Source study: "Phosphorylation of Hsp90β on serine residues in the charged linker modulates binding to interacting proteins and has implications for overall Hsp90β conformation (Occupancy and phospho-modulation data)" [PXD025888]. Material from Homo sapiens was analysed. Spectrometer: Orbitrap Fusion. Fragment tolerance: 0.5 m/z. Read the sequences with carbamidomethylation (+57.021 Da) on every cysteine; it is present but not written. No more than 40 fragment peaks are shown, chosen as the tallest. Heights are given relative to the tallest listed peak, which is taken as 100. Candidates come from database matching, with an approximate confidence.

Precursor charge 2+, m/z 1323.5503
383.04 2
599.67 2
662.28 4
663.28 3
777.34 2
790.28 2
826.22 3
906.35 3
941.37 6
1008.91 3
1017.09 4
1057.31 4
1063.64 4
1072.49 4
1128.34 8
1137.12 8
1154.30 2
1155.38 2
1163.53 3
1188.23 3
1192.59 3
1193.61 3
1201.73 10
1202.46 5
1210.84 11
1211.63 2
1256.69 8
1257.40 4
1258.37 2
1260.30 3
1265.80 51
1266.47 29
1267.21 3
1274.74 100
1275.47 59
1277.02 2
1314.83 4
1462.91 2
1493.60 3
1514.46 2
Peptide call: ERDKEVS[+79.9663]DDEAEEKEDKEEEK, probability 99%
PTMs: phosphorylation on S7 | Molecular formula: C102H165N28O52P | Monoisotopic mass: 2645.0865 Da | Precursor error: -0.2 ppm | Matched intensity: 62% | Bond coverage: 4 of 20 | Protein: Heat shock protein HSP 90-alpha (HSP90AA1, P07900) | Protein positions: 225-245 | Protein's organism: Homo sapiens
Matched peaks:
b3-H2O 383.04
y5 662.28
y6 777.34
b7-H3PO4 826.22
b8-H3PO4 941.37
b18-H3PO4(2+) 1072.49
b9 1154.30
y9 1163.53
b20-H3PO4(2+) 1201.73
b11-H3PO4 1256.69
b10-NH3 1266.47
p-H3PO4(2+) 1274.74
y10-NH3 1275.47
b13-H3PO4 1514.46